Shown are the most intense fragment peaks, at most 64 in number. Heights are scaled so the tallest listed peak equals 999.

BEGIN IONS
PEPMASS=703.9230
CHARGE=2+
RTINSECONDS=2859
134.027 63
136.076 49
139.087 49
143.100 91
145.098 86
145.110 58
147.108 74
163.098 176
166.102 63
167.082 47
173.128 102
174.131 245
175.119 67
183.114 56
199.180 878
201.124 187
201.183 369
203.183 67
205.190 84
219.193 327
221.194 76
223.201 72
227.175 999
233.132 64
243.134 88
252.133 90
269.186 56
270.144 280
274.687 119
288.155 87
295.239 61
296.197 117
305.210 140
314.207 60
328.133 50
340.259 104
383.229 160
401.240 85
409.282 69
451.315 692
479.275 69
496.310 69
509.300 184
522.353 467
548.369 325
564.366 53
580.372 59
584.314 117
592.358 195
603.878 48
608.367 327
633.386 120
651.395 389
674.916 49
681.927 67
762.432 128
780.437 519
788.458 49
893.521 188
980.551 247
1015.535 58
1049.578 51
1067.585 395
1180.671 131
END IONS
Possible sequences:
* LLLSSLEEAK[+304.2054] - confident
Chemical formula: C56[13C]7H111N14[15N]O20
Monoisotopic mass: 1405.8335 Da
Error: -1.5 ppm
Intensity explained: 61%
Backbone bonds with an ion: 8 of 9
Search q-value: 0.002
Taxon: Bos taurus
Labelled peaks: b(2) 227.18 | a(2) 199.18 | y(1) 451.32 | y(4) 780.44 | y(2) 522.35 | y(7) 1067.59 | y(3) 651.40 | internal LSS-H2O 270.14 | y(6) 980.55 | y(5) 893.52 | internal LS 201.12 | tag ion 305.21 | y(8) 1180.67 | y(4)-H2O 762.43 | y(3)-H2O 633.39 | internal LLS-H2O 296.20 | b(3) 340.26 | internal LS-CO 173.13 | internal LE 243.13 | internal LSS 288.16 | internal LLSS 401.24 | b(4)-H2O 409.28 | b(5)-H2O 496.31 | internal LLS 314.21 | internal LS-H2O 183.11 | y(7)-H2O 1049.58

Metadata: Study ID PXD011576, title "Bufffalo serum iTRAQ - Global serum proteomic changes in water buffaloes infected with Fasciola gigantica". Species sampled: Bos taurus. The study examines how infection with the liver fluke Fasciola gigantica changes the serum proteome of water buffaloes, in search of diagnostic biomarkers. Infected and mock-infected buffaloes were sampled at 3, 42 and 70 days post-infection, and pooled serum samples were compared by iTRAQ 8-plex labelling. Selected proteins were then validated by PRM. Digestion of the proteins employed trypsin. The instrument was LTQ Orbitrap, and the fragmentation method was HCD.